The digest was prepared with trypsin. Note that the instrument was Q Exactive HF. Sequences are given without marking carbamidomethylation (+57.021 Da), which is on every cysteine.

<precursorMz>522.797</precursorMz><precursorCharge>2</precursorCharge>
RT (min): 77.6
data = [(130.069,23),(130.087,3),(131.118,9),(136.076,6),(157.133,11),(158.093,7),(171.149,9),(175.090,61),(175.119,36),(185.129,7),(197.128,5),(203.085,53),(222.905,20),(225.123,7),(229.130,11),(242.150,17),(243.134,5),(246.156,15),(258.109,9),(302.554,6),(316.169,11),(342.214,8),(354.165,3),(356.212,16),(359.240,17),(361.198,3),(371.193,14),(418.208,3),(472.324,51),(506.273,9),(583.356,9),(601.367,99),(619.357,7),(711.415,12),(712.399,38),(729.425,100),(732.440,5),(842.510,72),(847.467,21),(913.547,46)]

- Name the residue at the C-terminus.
  Arginine (R).

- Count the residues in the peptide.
  Residue count: 9.

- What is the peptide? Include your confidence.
  MALQEILAR
P(correct): 0.99
Close rivals: n/a

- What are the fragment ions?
  729.425  y6
601.367  y5
842.510  y7
175.090  a2
203.085  b2
472.324  y4
913.547  y8
712.399  y6-NH3
175.119  y1
359.240  y3
242.150  int(LQ)
356.212  y6-H2O++
246.156  y2
371.193  int(LQE)
711.415  y6-H2O
316.169  b3
157.133  int(AL-CO)
229.130  y2-NH3
258.109  int(QE)
583.356  y5-H2O
342.214  y3-NH3
158.093  y1-NH3
185.129  int(AL)
225.123  int(EI-H2O)
243.134  int(EI)

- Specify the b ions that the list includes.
  b2 and b3.